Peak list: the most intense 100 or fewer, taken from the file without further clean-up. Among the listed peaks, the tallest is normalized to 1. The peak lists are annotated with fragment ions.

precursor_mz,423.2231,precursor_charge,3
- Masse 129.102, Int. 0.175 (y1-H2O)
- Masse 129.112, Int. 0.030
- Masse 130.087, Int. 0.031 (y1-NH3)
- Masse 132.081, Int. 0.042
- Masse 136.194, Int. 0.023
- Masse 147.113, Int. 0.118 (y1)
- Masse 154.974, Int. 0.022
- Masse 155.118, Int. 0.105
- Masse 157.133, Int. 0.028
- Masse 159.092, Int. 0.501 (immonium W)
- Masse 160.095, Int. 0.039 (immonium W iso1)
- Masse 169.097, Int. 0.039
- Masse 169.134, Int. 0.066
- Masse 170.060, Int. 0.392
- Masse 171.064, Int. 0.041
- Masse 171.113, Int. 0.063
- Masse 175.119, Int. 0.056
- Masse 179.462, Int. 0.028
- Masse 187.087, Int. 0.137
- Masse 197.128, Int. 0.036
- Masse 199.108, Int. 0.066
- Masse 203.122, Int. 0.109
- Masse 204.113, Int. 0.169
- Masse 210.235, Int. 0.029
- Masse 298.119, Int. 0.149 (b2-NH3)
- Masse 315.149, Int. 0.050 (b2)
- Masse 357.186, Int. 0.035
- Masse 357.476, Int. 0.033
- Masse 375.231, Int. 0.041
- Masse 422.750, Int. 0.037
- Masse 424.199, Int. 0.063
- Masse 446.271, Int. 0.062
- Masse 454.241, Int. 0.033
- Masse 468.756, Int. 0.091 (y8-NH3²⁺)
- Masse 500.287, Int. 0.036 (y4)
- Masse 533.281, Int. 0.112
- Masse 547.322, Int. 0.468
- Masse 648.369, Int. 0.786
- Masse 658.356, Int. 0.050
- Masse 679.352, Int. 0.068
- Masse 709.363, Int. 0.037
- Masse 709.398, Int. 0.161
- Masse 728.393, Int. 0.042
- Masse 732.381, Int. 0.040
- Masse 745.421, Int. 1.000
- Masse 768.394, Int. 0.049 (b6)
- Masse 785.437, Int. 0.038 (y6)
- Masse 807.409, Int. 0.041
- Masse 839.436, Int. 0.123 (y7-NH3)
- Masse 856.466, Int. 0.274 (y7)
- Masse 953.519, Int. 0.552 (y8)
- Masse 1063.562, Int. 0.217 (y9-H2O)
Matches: {"WQPAERPQQK": "99%"}
Mods: none | Mass error: +0.4 ppm | Explained intensity: 35% | Bond coverage: 5 of 9 | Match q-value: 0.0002 | Protein: Titin isoform X1 (LOC113495447, A0A7E5VNR1) | Protein positions: 1128-1137 | Protein's organism: Trichoplusia ni | Neutral mass: 1266.647 Da

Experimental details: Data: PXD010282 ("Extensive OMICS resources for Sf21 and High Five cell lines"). Species listed for the study: Spodoptera frugiperda and Trichoplusia ni. Sample details: strain: High Five; material: cells; extract: tryptic peptides, high pH reversed-phase prefractionated; method: MaxQuant Andromeda peak list, HCD FTMS. Protein cleavage by trypsin. Note that fragments of known charge are reported as if singly charged.